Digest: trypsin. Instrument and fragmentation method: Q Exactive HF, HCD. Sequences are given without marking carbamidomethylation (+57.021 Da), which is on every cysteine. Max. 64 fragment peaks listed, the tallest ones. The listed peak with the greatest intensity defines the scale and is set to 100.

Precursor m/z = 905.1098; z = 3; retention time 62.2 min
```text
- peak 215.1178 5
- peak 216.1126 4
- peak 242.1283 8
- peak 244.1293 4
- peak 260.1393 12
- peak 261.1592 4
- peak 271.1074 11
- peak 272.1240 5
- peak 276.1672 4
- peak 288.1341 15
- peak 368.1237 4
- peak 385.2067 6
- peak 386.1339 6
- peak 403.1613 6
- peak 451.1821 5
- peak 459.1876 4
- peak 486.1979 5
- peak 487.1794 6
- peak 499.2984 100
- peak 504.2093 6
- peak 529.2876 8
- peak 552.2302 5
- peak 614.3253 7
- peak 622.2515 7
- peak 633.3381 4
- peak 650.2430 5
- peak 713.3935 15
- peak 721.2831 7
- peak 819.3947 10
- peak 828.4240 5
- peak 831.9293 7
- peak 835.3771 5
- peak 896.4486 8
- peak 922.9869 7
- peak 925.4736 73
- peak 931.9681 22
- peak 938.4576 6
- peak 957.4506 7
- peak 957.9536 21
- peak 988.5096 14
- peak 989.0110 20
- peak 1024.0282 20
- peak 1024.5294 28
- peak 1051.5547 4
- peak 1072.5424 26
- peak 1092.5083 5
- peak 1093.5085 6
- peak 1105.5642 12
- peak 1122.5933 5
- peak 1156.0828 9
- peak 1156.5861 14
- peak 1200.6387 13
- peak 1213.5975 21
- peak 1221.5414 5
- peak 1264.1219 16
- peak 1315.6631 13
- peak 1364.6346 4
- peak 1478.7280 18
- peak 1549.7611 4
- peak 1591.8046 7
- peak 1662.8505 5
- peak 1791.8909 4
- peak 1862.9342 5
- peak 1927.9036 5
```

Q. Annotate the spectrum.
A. 499.30 [y(5)]; 614.33 [y(6) +D]; 713.39 [y(7) +V]; 828.42 [y(8) +D]; 925.47 [y(9) +P]; 1072.54 [y(10) +F]; 1200.64 [y(11) +K]; 1315.66 [y(12) +D]; 1478.73 [y(13) +Y]; 1591.80 [y(14) +L]; 1662.85 [y(15) +A]; 831.93 [y(15)++]; 1791.89 [y(16) +E]; 896.45 [y(16)++]; 1862.93 [y(17) +A]; 931.97 [y(17)++]; 988.51 [y(18)++ +I]; 1024.03 [y(19)++ +A]; 1105.56 [y(20)++ +Y]; 1156.08 [y(21)++ +T]; 1213.60 [y(22)++ +D]; 1264.12 [y(23)++ +T]; 288.13 [b(2) +WT]; 403.16 [b(3) +D]; 504.21 [b(4) +T]; 486.20 [b(4)-H2O]; 260.14 [a(2)]; 244.13 [int(DK)]; 272.12 [int(AEA)]; 385.21 [int(AIAE)]; 451.18 [int(DTYA)]; 989.01 [y(18)++ 13C]; 1024.53 [y(19)++ 13C]; 1156.59 [y(21)++ 13C]

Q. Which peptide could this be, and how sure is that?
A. WTDTYAIAEALYDKFPDVDPAGVR
Probability: 99%
Lower-ranked matches: nothing close

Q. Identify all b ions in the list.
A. b2, b3 and b4.